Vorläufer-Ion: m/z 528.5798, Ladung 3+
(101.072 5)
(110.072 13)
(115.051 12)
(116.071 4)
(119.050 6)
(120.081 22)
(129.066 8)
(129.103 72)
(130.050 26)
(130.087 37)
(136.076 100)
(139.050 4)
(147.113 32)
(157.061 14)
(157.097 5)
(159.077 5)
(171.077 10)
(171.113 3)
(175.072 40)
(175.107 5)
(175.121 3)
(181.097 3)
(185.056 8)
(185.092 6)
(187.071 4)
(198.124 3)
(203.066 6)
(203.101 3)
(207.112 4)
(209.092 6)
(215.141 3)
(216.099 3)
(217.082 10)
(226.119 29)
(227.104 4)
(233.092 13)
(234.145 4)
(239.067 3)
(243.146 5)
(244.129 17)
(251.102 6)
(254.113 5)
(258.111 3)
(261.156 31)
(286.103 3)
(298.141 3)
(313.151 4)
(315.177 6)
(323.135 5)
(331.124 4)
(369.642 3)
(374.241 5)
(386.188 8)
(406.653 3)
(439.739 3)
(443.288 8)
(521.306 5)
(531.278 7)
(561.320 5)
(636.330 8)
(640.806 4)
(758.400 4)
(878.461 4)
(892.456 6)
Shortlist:
#1 DSTTDADNKDFINK	99%
Chemical formula: C65H102N18O28
Calculated mass: 1582.7111 Da
Precursor mass error: +4.1 ppm
Share of listed intensity explained: 43%
Bonds covered: 8 of 13
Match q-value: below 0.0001
Observed mass: 1582.718 Da
What each peak is:
immonium F	120.081
y1-18	129.103
y1-17	130.087
y1	147.113
a2	175.072
b2-18	185.056
b2	203.066
y2-18	243.146
y2-17	244.129
y2	261.156
b3-18	286.103
y3	374.241
y7^2	439.739
y4	521.306
y5	636.330
y11^2	640.806
y7	878.461

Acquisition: Conditions of this sample: material: cell pellet. Proteins were subjected to digestion with trypsin. Note that the instrument was Q Exactive.